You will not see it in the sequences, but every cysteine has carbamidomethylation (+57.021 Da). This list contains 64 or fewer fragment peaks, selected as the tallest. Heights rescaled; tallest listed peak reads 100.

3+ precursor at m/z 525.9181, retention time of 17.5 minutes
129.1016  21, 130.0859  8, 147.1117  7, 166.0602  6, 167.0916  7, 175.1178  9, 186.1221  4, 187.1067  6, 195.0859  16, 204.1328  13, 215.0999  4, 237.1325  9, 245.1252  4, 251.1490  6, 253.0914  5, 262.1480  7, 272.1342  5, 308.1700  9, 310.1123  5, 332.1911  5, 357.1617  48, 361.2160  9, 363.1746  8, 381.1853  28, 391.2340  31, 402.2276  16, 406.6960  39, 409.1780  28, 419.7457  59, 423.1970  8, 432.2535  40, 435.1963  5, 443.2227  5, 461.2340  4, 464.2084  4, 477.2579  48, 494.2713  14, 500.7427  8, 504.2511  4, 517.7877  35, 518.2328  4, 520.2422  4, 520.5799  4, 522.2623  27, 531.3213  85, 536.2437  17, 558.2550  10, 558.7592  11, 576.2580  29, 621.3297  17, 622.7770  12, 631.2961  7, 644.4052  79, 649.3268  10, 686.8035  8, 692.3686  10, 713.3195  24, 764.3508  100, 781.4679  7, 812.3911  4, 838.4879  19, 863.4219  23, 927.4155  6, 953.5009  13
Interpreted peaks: 129.10 is y1-H2O, 130.09 is y1-NH3, 147.11 is y1, 186.12 is y2-H2O, 187.11 is y2-NH3, 204.13 is y2, 272.13 is b2, 332.19 is y3, 357.16 is y6 2+, 381.19 is y10 3+, 406.70 is y7 2+, 435.20 is b3, 443.22 is y4-H2O, 461.23 is y4, 464.21 is y8 2+, 500.74 is b8 2+, 518.23 is b4-H2O, 520.24 is p-NH3 3+, 520.58 is p-NH3 3+ M+1, 536.24 is b4, 558.26 is b9 2+, 558.76 is b9 2+ M+1, 576.26 is y5, 621.33 is a5, 622.78 is b10 2+, 649.33 is b5, 686.80 is b11 2+, 713.32 is y6, 764.35 is b6, 812.39 is y7, 863.42 is b7, 927.42 is y8
Interpretation: RDYTLDVHDEQGK, 99%
Precursor error: -0.0 ppm
Bonds covered: 11 of 12
Precursor neutral mass: 1574.732 Da

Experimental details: Protein cleavage by trypsin. Precursors were fragmented using HCD; instrument: Orbitrap Exploris 480.